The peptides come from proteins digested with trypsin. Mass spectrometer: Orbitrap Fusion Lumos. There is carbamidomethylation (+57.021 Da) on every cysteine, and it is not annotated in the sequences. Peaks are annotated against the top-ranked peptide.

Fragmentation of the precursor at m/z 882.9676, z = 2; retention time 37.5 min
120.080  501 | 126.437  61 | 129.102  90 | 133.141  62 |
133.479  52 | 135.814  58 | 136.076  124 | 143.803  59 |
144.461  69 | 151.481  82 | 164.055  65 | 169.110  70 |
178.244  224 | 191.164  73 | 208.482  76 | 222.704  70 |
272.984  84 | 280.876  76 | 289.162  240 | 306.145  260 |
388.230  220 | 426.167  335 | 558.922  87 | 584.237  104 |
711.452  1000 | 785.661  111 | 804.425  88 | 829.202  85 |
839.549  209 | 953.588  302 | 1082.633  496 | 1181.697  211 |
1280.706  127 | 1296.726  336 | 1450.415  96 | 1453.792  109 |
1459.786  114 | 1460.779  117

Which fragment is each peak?
289.162 y3
388.230 y4
711.452 y7
839.549 y8
953.588 y9
1082.633 y10
1181.697 y11
1296.726 y12
1459.786 y13
306.145 b3
584.237 b5
426.167 internal-FYD
120.080 imm F
136.076 imm Y
1460.779 y13 isotope

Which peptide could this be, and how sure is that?
SAFYDVENKPLIVGGR - 0.99

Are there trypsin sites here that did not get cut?
There are none.